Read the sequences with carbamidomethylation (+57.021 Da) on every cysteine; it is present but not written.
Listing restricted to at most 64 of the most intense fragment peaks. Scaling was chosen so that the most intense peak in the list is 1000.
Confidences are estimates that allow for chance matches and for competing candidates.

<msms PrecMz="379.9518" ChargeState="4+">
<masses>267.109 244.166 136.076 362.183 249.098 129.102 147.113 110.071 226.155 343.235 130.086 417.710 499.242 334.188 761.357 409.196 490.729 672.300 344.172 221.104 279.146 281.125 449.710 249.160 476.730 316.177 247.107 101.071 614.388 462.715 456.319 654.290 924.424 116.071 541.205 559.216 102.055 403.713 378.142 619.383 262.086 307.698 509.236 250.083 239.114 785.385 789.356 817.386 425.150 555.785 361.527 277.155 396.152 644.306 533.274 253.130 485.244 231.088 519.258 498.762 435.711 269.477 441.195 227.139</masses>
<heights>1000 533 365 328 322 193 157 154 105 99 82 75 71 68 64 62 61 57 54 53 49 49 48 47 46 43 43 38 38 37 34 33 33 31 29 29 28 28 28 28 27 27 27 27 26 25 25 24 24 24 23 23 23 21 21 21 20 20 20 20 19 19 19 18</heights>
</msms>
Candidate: M(+15.99)NKLEEHYIVPK 99%
Modified residues: oxidation on M1
Formula: C68H109N17O20S
Monoisotopic mass: 1515.7756 Da
Bonds covered: 7 of 11
Annotated peaks:
E immonium: 102.055
H immonium: 110.071
y1-H2O: 129.102
y1-NH3: 130.086
Y immonium: 136.076
y1: 147.113
y2-H2O: 226.155
y2-NH3: 227.139
int. EH-CO: 239.114
y2: 244.166
int. EH-H2O: 249.098
int. YI-CO: 249.160
b2: 262.086
int. EH: 267.109
int. YI: 277.155
y3: 343.235
a3: 362.183
int. EEH-H2O: 378.142
int. EEH: 396.152
b7-NH3++: 441.195
b7++: 449.710
y4: 456.319
y8-H2O++: 498.762
int. LEEH: 509.236
int. EEHY: 559.216
y5: 619.383
b6: 761.357

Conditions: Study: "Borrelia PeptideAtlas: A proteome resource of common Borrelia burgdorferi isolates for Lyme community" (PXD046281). The sample was taken from Borreliella burgdorferi.